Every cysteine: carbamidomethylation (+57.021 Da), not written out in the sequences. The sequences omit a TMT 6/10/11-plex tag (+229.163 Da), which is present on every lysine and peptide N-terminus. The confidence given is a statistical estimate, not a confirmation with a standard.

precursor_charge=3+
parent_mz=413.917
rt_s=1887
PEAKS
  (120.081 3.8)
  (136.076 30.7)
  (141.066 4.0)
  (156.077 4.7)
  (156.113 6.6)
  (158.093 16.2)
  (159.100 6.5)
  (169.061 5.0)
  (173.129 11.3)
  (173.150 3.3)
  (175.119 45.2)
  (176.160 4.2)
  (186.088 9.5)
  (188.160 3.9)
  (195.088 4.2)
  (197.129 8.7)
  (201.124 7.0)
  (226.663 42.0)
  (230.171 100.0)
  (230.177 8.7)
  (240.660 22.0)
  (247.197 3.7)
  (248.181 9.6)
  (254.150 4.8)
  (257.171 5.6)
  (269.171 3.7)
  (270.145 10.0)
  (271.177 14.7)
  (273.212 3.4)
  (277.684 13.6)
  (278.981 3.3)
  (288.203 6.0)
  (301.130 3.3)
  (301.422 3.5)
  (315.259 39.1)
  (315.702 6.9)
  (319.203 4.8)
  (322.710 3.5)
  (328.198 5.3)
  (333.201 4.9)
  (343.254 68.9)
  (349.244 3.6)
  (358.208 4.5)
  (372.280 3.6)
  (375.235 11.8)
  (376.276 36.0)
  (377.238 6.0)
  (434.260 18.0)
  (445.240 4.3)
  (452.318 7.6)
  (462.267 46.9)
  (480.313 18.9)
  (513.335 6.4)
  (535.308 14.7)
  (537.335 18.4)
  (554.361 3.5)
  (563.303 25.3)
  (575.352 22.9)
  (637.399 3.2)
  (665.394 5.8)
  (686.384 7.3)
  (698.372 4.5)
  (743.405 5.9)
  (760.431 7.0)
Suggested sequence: LHGQLSSLR
Confidence: confident
Modifications: only the fixed ones
Elemental formula: C51[13C]4H95N16[15N]O15
Monoisotopic mass: 1238.7298 Da
Share of listed intensity explained: 61%
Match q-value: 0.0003
Protein: Arf-GAP with GTPase, ANK repeat and PH domain-containing protein 2 (Agap2, Q3UHD9)
Protein positions: 487-495
Protein's organism: Mus musculus
Assignments:
158.09: y1-NH3
173.13: int. LS-CO
175.12: y1
186.09: int. GQ
195.09: int. HG
201.12: int. LS
230.17: intact tag
240.66: b2++
254.15: y7+++
269.17: b3++
271.18: y2-NH3
288.20: y2
315.26: a1
333.20: b4++
343.25: b1
358.21: y3-NH3
375.24: y3
445.24: y4-NH3
452.32: a2
462.27: y4
480.31: b2
537.34: b3
575.35: y5
637.40: a4
665.39: b4
686.38: y6-NH3
743.41: y7-NH3
760.43: y7

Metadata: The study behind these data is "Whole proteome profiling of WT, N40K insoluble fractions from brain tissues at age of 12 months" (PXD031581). In terms of species, the sample is from Mus musculus. The protein sample was treated with trypsin for digestion. Spectra were acquired by HCD fragmentation; the instrument was Q Exactive HF.